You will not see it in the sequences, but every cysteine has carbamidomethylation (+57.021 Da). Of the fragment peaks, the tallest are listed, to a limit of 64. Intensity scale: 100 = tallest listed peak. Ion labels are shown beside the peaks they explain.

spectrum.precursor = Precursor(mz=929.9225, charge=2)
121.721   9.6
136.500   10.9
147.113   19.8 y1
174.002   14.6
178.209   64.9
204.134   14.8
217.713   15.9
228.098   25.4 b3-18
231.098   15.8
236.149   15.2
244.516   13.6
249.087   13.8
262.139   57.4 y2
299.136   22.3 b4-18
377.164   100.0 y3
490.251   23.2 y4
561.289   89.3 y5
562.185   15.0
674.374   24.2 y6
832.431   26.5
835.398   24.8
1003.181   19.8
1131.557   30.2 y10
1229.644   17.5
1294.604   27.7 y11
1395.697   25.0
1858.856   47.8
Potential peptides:
1) SASAM[+15.9949]TYEEAQIAIDDK | 0.99
PTMs: oxidation on M5 | Chemical formula: C77H123N19O32S | Calculated mass: 1857.8302 Da | Intensity explained: 53% | Cleavages seen: 8 of 16 | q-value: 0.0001 | Protein match: Protein DIS3 homolog (LOC113500872, A0A7E5WAB7) | Position in protein: 587-603 | Order not fixed by the main ion series: S1-T6, E8-Q11

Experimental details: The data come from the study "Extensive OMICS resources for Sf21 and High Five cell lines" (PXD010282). Species in the dataset: Spodoptera frugiperda and Trichoplusia ni. Sample conditions: strain: High Five; material: cells; extract: tryptic peptides, high pH reversed-phase prefractionated; method: MaxQuant Andromeda peak list, HCD FTMS. The sample was digested using trypsin. Fragments with a clear isotope pattern were recalculated as singly charged ions.